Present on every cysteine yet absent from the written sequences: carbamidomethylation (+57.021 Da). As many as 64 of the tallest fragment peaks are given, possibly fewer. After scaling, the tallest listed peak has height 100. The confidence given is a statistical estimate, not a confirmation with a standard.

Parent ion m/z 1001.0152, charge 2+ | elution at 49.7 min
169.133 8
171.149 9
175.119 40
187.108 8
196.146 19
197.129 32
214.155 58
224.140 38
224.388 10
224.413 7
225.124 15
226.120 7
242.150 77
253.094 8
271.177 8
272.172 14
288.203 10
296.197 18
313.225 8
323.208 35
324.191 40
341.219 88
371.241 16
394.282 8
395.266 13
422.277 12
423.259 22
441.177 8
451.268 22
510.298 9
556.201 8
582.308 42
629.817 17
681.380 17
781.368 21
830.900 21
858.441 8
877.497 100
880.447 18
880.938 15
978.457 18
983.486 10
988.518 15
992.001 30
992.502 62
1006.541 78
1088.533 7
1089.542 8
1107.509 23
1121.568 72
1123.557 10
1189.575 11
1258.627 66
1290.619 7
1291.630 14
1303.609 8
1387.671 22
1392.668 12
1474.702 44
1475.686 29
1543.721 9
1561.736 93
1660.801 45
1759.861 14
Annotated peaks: 877.497 [y7], 1561.736 [y13], 341.219 [b3], 1006.541 [y8], 242.150 [b2], 1121.568 [y9], 1258.627 [y10], 992.502 [precursor-NH3++], 214.155 [a2], 1660.801 [y14], 1474.702 [y12], 582.308 [y4], 175.119 [y1], 324.191 [b3-NH3], 224.140 [b2-H2O], 323.208 [b3-H2O], 197.129 [int PV], 992.001 [precursor-H2O++], 423.259 [b4-NH3], 451.268 [y3], 1387.671 [y11], 830.900 [y14++], 781.368 [y13++], 296.197 [int PVV], 880.447 [b8], 978.457 [b9-NH3], 681.380 [y5], 629.817 [y10++], 225.124 [b2-NH3], 1759.861 [y15], 422.277 [b4-H2O], 288.203 [y2], 1543.721 [y13-H2O], 510.298 [b5-NH3], 1303.609 [b12-NH3], 253.094 [int HD], 169.133 [int PV-CO], 313.225 [a3], 187.108 [int VS], 271.177 [y2-NH3], 441.177 [int SSEH]
Candidate: QLVVSSEHDEPVVMYLR
Assignment confidence: 99%
Precursor mass error: +6.1 ppm
Intensity explained: 83%
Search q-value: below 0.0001
Protein's organism: Streptomyces peucetius
Order not shown by the fragments: Q1-L2, P11-V12

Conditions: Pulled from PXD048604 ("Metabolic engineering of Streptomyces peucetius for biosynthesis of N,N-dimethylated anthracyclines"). The specimen is from Streptomyces peucetius subsp. caesius. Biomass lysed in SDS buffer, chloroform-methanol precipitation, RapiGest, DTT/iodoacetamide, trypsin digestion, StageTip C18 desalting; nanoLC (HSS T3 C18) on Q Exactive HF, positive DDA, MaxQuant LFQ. Peptides were generated by digestion with trypsin. Note that the data were acquired on Q Exactive HF with HCD fragmentation.